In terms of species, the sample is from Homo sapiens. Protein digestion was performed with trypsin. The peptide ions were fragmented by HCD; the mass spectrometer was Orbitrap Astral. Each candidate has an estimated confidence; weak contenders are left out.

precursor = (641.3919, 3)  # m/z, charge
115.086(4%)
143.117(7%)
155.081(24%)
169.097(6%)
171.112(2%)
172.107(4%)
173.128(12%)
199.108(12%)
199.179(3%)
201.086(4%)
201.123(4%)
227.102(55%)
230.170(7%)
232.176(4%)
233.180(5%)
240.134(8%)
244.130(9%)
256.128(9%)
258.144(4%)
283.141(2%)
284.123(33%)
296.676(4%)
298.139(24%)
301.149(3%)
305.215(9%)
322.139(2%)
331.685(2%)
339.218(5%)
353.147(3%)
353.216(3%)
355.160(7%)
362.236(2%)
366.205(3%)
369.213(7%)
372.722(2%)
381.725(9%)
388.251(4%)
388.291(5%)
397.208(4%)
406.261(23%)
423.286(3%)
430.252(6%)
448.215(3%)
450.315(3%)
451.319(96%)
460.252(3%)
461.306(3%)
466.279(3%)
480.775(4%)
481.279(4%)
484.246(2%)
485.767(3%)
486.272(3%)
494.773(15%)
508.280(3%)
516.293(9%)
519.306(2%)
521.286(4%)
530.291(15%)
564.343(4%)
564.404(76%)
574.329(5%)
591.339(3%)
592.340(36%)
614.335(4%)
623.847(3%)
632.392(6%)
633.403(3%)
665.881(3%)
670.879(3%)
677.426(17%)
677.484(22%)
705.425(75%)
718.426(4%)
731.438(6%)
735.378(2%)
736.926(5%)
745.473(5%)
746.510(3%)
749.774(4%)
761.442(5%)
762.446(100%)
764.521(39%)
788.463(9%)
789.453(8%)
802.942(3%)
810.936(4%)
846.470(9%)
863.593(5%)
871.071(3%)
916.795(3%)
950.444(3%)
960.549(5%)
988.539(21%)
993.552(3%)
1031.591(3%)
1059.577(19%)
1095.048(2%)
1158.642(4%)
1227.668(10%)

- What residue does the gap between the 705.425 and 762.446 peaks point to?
  They sit 57.021 apart, and that matches glycine (G) (residue mass 57.021).

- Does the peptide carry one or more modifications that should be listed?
  Yes. Reportable: a TMTpro tag on the N-terminus and a TMTpro tag on K12.

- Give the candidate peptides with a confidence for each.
  [TMTpro]-TWLGPEAVSLLK[TMTpro]
Estimated confidence: firm, 99%

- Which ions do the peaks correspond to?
  y1	451.319
y2	564.404
y3	677.484
y4	764.521
y5	863.593
b1	406.261
b2	592.340
b3	705.425
b4	762.446
b6	988.539
b7	1059.577
b8	1158.642
y4-H2O	746.510
b2-H2O	574.329
b9-H2O	1227.668
a2	564.343
a3	677.426
a6	960.549
int(LG-CO)	143.117
int(GP)	155.081
int(LG)	171.112
int(SL-CO)	173.128
int(PE-CO)	199.108
int(EA)	201.086
int(SL)	201.123
int(PE)	227.102
int(AVS-H2O)	240.134
int(AVS)	258.144
int(GPE)	284.123
int(PEA)	298.139
int(GPEA)	355.160
int(LGPE)	397.208
cleaved tag	305.215

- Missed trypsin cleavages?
  It has none.